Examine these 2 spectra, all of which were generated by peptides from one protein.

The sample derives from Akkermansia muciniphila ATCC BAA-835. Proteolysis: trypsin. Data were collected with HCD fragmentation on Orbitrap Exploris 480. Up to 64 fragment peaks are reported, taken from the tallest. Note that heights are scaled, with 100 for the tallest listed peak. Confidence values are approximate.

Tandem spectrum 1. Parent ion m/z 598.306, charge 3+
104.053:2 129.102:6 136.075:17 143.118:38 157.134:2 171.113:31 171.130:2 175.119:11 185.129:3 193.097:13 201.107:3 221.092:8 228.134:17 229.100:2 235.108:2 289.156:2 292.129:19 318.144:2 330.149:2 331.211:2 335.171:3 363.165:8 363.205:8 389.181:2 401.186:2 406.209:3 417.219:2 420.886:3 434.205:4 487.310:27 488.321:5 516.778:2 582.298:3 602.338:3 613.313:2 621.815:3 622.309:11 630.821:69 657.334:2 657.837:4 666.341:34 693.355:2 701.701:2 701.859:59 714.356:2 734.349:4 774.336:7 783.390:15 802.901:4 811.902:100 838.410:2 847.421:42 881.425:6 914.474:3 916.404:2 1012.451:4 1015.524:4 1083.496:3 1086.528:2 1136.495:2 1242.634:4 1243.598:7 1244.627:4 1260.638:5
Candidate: VAGYAAPMTSLEDGVRR - 0.99
What each peak is: {"104.053": "M immonium", "136.075": "Y immonium", "143.118": "a2", "171.113": "b2", "175.119": "y1", "193.097": "internal-GY-28", "201.107": "internal-PM-28", "221.092": "internal-GY", "228.134": "b3", "229.100": "internal-PM", "235.108": "internal-YA", "292.129": "internal-AGY", "330.149": "internal-PMT", "363.165": "internal-AGYA", "401.186": "internal-APMT", "487.310": "y4", "516.778": "y9^2", "582.298": "y10^2", "602.338": "y5", "621.815": "y11-18^2", "622.309": "y11-17^2", "630.821": "y11^2", "657.334": "y12-18^2", "666.341": "y12^2", "701.859": "y13^2", "714.356": "y6-17", "783.390": "y14^2", "802.901": "y15-18^2", "811.902": "y15^2", "838.410": "y16-18^2", "847.421": "y16^2", "914.474": "y8-17", "1015.524": "y9-17", "1242.634": "y11-18", "1260.638": "y11"}

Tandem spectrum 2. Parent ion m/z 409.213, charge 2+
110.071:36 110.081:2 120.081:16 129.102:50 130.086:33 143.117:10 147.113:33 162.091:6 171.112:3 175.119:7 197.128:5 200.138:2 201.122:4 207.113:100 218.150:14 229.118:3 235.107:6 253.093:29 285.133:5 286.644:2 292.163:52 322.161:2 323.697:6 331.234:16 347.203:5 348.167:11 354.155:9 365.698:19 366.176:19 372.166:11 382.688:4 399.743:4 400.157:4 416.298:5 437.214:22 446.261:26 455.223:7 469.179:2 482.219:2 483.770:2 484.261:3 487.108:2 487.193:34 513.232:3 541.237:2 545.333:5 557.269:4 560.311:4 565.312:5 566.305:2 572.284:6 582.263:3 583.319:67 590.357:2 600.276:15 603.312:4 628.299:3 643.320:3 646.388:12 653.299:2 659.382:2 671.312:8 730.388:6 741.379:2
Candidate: SFHDLAK - 0.99
What each peak is: {"110.071": "H immonium", "120.081": "F immonium", "129.102": "y1-18", "130.086": "y1-17", "147.113": "y1", "200.138": "y2-18", "201.122": "y2-17", "207.113": "a2", "218.150": "y2", "229.118": "internal-DL", "235.107": "b2", "253.093": "internal-HD", "285.133": "internal-FH", "292.163": "y5^2", "331.234": "y3", "354.155": "b3-18", "365.698": "y6^2", "366.176": "internal-HDL", "372.166": "b3", "437.214": "internal-HDLA", "446.261": "y4", "469.179": "b4-18", "487.193": "b4", "565.312": "y5-18", "572.284": "a5", "582.263": "b5-18", "583.319": "y5", "600.276": "b5", "643.320": "a6", "653.299": "b6-18", "671.312": "b6", "730.388": "y6"}

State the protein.
ADP-L-glycero-D-manno-heptose-6-epimerase (hldD, B2UQ57).

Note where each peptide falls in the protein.
SFHDLAK (255-261), VAGYAAPMTSLEDGVRR (299-315).

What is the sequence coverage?
The covered part amounts to 24 of 328 residues (7%).